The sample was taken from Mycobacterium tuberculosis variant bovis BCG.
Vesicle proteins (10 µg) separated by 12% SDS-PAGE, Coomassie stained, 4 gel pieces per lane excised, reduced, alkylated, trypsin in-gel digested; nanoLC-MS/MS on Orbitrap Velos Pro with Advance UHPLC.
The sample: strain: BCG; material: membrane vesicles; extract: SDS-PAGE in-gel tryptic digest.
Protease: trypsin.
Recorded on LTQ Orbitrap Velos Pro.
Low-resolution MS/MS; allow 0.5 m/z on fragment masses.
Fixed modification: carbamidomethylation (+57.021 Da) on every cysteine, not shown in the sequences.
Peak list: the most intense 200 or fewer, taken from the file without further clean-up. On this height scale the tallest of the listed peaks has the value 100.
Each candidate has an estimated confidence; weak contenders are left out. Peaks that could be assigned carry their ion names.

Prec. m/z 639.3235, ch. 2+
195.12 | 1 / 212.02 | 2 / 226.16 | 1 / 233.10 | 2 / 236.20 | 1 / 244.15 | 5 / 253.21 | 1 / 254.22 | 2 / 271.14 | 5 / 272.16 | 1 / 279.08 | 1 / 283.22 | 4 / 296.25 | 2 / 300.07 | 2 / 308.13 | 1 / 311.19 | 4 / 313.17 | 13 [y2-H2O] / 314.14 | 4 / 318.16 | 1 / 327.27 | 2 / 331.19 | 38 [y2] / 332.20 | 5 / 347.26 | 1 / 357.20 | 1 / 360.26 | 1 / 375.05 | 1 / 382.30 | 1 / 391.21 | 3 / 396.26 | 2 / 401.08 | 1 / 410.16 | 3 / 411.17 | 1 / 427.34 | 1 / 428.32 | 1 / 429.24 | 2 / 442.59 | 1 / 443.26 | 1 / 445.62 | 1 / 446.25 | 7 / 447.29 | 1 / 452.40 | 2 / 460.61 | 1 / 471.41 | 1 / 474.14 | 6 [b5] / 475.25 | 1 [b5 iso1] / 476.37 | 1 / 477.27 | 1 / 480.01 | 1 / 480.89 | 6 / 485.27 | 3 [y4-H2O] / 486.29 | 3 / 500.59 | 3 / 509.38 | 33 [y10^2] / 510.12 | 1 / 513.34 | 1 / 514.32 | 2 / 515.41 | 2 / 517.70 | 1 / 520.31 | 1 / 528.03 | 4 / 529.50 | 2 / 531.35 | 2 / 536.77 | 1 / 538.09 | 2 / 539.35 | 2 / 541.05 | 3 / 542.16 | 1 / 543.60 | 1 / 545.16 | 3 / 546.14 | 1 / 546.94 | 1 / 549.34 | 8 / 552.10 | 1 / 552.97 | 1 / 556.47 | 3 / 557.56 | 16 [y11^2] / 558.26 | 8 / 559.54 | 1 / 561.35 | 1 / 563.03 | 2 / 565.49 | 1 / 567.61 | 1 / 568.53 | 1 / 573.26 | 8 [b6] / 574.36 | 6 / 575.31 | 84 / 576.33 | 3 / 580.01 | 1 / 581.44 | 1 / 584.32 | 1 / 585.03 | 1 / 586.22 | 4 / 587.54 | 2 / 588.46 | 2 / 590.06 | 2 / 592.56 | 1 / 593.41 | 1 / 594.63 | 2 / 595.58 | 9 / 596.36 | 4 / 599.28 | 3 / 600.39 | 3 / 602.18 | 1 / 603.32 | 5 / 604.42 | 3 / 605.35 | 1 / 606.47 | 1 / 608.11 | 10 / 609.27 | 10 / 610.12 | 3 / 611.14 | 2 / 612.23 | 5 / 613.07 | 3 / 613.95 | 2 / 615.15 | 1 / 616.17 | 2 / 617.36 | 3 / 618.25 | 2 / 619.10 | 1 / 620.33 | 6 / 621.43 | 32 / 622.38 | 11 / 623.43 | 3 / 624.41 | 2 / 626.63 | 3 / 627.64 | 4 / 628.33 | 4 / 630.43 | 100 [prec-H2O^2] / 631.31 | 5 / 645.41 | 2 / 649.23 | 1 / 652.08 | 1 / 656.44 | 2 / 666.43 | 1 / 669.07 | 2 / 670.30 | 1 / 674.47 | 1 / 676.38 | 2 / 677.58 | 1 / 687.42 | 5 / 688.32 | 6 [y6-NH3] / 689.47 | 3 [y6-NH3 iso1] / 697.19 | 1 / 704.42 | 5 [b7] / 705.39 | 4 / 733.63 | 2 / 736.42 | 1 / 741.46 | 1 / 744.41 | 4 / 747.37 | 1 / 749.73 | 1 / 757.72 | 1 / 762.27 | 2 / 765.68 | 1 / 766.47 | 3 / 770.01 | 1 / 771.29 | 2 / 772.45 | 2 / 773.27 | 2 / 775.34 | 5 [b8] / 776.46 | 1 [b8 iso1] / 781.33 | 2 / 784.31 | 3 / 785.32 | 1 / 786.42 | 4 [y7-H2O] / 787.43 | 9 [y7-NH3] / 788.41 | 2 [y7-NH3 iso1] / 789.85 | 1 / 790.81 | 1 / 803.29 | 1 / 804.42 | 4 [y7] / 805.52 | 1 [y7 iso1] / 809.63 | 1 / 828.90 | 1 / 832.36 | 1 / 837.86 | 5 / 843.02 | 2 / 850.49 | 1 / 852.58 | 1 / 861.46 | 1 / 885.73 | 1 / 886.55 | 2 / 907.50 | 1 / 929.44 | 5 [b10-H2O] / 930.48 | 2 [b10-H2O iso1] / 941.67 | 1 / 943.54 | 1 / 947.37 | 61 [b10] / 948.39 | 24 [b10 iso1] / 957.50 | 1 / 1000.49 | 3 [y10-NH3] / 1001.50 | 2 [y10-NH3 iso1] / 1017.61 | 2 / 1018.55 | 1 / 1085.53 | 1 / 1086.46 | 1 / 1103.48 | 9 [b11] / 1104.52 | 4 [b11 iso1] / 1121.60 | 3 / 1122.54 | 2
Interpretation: YPGGVVMAGDRR (99%)
Mods: none
Formula: C54H88N18O16S
Calculated mass: 1276.6346 Da
Precursor mass error: -1.7 ppm
Backbone bonds with an ion: 8 of 11
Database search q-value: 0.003
Species: Mycobacterium tuberculosis
Observed mass: 1276.632 Da